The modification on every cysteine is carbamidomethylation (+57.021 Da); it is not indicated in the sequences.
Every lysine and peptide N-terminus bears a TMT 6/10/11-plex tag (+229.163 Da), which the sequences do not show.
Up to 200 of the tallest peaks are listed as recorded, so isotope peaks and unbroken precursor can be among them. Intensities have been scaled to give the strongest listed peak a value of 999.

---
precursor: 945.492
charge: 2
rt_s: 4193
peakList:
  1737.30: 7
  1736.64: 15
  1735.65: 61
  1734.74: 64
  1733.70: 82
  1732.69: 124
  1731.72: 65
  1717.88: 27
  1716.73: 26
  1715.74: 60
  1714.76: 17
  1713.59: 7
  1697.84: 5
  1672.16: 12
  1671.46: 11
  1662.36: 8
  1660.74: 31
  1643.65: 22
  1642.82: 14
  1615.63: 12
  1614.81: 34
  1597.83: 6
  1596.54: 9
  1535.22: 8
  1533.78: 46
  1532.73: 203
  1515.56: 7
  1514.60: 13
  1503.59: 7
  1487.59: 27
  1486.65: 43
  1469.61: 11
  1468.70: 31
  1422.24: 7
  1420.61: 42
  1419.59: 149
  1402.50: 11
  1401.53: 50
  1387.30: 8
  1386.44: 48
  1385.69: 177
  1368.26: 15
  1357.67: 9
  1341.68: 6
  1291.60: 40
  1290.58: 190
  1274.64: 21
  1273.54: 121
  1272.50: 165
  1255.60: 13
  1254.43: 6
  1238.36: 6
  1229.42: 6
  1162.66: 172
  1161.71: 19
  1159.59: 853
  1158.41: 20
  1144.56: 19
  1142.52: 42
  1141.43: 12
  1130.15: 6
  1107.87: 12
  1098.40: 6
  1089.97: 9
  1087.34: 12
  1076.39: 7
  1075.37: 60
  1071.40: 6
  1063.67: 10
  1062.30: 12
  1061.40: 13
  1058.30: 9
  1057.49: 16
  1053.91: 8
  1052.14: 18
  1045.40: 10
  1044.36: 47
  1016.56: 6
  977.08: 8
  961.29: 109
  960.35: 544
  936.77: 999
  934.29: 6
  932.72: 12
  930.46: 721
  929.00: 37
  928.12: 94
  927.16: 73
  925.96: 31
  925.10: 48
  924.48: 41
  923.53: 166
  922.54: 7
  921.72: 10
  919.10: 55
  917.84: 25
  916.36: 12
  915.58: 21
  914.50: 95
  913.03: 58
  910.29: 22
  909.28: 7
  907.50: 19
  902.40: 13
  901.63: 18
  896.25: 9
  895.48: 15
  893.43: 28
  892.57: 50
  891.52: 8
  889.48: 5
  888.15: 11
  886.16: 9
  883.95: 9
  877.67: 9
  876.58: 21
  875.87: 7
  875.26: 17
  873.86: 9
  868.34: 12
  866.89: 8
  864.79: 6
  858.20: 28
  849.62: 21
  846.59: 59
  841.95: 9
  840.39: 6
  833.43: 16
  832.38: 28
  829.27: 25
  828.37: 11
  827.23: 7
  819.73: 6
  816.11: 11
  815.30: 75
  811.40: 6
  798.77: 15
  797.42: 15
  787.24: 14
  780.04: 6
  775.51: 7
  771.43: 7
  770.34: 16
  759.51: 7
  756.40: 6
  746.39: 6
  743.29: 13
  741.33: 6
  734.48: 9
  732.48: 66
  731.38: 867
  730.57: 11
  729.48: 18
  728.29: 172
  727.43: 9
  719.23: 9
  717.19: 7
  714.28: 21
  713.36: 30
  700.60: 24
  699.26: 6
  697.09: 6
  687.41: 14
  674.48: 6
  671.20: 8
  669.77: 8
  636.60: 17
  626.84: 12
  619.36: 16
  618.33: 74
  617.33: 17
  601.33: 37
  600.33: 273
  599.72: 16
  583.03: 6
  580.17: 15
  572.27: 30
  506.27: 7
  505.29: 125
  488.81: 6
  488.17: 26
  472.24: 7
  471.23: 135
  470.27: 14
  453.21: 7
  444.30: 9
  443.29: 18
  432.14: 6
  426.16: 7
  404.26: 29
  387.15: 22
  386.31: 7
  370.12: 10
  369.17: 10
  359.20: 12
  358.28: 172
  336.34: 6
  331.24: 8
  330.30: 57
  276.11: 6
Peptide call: QLEQSDNDLLTQTR (prob. 99%)
Modified residues: only the fixed ones | Calculated monoisotopic mass: 1888.9693 Da | Backbone bonds with an ion: 13 of 13 | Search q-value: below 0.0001 | Protein match: RUN and FYVE domain-containing 2 (Rufy2, Q8BR30) | Observed mass: 1888.969 Da | Order not shown by the fragments: none
Explained peaks: {"936.77": "precursor-H2O^2", "731.38": "y6", "1159.59": "b8", "930.46": "b6", "960.35": "y8", "600.33": "b3", "1532.73": "y13", "1290.58": "y11", "1385.69": "b10", "1162.66": "y10", "728.29": "b4", "358.28": "b1", "1272.50": "b9 or y11-H2O", "1419.59": "y12", "471.23": "b2", "505.29": "y4", "961.29": "y8+i", "815.30": "b5", "618.33": "y5", "732.48": "y6+i", "1715.74": "b13", "330.30": "a1", "1044.36": "b7", "1533.78": "y13+i", "1486.65": "b11", "1142.52": "b8-NH3", "1420.61": "y12+i", "1291.60": "y11+i", "1614.81": "b12", "1468.70": "b11-H2O", "713.36": "y6-H2O", "572.27": "a3", "404.26": "y3", "1487.59": "b11+i", "488.17": "y4-NH3", "1716.73": "b13+i", "387.15": "y3-NH3", "729.48": "b4+i", "619.36": "y5+i", "359.20": "b1+i", "1615.63": "b12+i", "816.11": "b5+i", "1469.61": "b11-H2O+i", "1045.40": "b7+i", "472.24": "b2+i", "506.27": "y4+i"}

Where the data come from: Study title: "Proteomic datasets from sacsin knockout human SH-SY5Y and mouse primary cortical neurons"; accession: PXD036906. Sample from Mus musculus. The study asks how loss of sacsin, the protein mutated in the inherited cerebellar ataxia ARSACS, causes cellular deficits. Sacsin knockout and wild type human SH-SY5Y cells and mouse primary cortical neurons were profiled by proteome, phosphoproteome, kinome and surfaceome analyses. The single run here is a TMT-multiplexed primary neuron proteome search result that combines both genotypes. Proteolysis was carried out with trypsin. MS/MS fragmentation: CID. Expect fragment mass errors of up to 0.5 m/z.